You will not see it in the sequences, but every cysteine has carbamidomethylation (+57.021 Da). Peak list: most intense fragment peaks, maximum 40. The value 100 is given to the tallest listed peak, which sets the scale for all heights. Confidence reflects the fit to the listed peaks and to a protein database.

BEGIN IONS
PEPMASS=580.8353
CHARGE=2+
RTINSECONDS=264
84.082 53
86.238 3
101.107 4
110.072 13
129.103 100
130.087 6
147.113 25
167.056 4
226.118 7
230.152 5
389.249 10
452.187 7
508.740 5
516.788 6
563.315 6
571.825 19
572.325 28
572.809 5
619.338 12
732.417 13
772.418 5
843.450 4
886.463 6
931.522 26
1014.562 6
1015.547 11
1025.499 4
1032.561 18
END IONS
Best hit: KTAQLTENKK
Match confidence: 0.99
Also possible: none
Mods: none
Elemental formula: C49H89N15O17
Calculated monoisotopic mass: 1159.6561 Da
Precursor error: -0.0 ppm
Cleavages seen: 7 of 9
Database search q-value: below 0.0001
From protein: Methyltransferase domain-containing protein (A0A7M7QCV2)
Protein positions: 181-190
Residues the ladder does not order: A3-Q4, T6-E7
Explained peaks: y1+ (147.113), y3+ (389.249), y5+ (619.338), y6+ (732.417), y8+ (931.522), y9+ (1032.561), y9++ (516.788), b2+ (230.152), b7+ (772.418), b8+ (886.463), b9+ (1014.562), y1-H2O+ (129.103), y1-NH3+ (130.087), y7-NH3+ (843.450), y9-NH3+ (1015.547), a1+ (101.107), precursor-H2O++ (571.825), precursor-NH3++ (572.325), imm(K-NH3) (84.082)

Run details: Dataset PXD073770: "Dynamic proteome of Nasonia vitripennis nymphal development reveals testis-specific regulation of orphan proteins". organism=Nasonia vitripennis. The peptides come from proteins digested with trypsin. The peptides were measured on Q Exactive HF.